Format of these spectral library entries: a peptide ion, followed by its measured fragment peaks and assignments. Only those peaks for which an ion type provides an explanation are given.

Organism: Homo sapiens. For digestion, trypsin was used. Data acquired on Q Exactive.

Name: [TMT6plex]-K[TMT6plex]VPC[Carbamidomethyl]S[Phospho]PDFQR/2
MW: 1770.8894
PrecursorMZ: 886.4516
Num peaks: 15
112.087 5 Imm-R-NH3
120.080 7 Imm-F
157.107 4 y1-H2O
175.119 36 y1
230.170 100 intact tag
286.150 10 y2-NH3
450.245 53 y3
506.806 3 b5-H3PO4(2+)
548.246 4 y4-NH3
559.433 17 a1
587.427 67 b1
658.500 17 a2
662.324 19 y5
686.494 33 b2
837.462 6 precursor-H3PO4(2+)
Match confidence: 99%

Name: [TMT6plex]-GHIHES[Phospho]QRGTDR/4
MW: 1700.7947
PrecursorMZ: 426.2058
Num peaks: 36
110.071 100 Imm-H
112.087 11 Imm-R-NH3
157.108 2 y1-H2O
158.092 5 y1-NH3
175.118 42 y1
212.628 8 b2(2+)
223.155 3 int(HI-CO)
230.170 11 intact tag
239.113 4 int(HE-CO)
249.097 4 int(HE-H2O)
251.149 3 int(HI)
259.196 6 a1
267.108 15 int(HE)
273.119 3 y2-NH3
287.191 34 b1
290.146 4 y2
302.661 2 y5(2+)
337.699 4 b4(2+)
357.685 1 y6-H2O(2+)
366.690 8 y6(2+)
391.192 3 y3
396.255 42 a2
401.200 7 y7-H3PO4(2+)
401.708 2 precursor-H3PO4(4+)
401.961 2 precursor-H3PO4(4+) iso1
402.221 2 b5(2+)
424.249 72 b2
430.204 3 y4-H2O
436.733 2 b6-H3PO4(2+)
448.214 17 y4
465.722 23 y8-H3PO4(2+)
509.338 10 a3
534.251 15 y9-H3PO4(2+)
537.333 18 b3
587.290 2 y5-NH3
590.793 2 y10-H3PO4(2+)
Match confidence: 99%

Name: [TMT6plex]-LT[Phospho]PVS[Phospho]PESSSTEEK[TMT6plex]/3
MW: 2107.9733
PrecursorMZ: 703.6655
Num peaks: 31
199.071 3 int(ES-H2O)
199.107 11 int(PE-CO)
203.102 5 int(TE-CO)
213.087 4 int(TE-H2O)
217.081 2 int(ES)
227.102 10 int(PE)
230.170 47 intact tag
231.097 4 int(TE)
265.058 2 int(S[Phospho]P)
296.123 16 int(PES-H2O)
314.133 4 int(PES)
315.258 10 a1
343.253 12 b1
376.275 50 y1
426.290 100 b2-H3PO4
487.308 8 y2-H2O
505.317 58 y2
523.343 7 b3-H3PO4
524.267 16 b2
616.350 10 y3-H2O
622.410 8 b4-H3PO4
634.359 31 y3
692.392 7 a4
720.387 8 b4
735.406 20 y4
789.407 26 b5-H3PO4
822.438 13 y5
909.472 10 y6
978.492 3 y7-H2O
996.502 9 y7
1015.509 3 b7-H3PO4
Match confidence: 99%

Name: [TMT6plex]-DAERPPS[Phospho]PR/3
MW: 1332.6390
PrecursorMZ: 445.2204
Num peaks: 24
112.087 37 Imm-R-NH3
157.108 6 y1-H2O
158.092 15 y1-NH3
175.118 87 y1
230.169 25 intact tag
254.160 12 y2-H2O
255.144 17 y2-NH3
268.152 11 y5-H3PO4(2+)
272.171 100 y2
341.192 22 y3-H3PO4
345.195 49 b1
351.192 50 b4(2+)
357.186 10 int(AER)
388.238 13 a2
399.718 26 b5(2+)
412.560 57 precursor-H3PO4(3+)
416.233 39 b2
438.245 26 y4-H3PO4
448.244 17 b6(2+)
482.755 42 b7-H3PO4(2+)
517.281 18 a3
535.297 23 y5-H3PO4
545.276 41 b3
684.349 28 b4-NH3
Match confidence: 99%

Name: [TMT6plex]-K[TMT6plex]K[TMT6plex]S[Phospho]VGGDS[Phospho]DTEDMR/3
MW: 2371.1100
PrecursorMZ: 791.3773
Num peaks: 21
112.087 3 Imm-R-NH3
157.108 2 y1-H2O
158.092 8 y1-NH3
175.119 23 y1
230.170 34 intact tag
289.132 8 y2-NH3
306.159 100 y2
404.159 2 y3-NH3
421.185 5 y3
472.846 5 b2(2+)
507.356 11 b3-H3PO4(2+)
556.892 4 b4-H3PO4(2+)
559.434 3 a1
587.426 7 b1
633.265 2 y5-H2O
651.276 16 y5
671.424 10 b7-H3PO4(2+)
766.300 2 y6
835.322 7 y7-H3PO4
1064.391 3 y10-H3PO4
1065.394 3 y10-H3PO4 iso1
Match confidence: 95%

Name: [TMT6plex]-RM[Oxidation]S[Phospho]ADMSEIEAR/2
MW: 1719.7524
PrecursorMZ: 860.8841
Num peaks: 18
112.087 20 Imm-R-NH3
157.108 8 y1-H2O
158.092 20 y1-NH3
175.119 100 y1
229.129 8 y2-NH3
230.170 72 intact tag
246.156 88 y2
358.276 6 a1
375.199 6 y3
386.271 20 b1
488.282 22 y4
602.326 8 b3-H3PO4
811.896 13 precursor-H3PO4(2+)
817.385 6 y7-H2O
835.396 47 y7
950.424 8 y8
1021.459 14 y9
1090.485 11 y10-H3PO4
Match confidence: 99%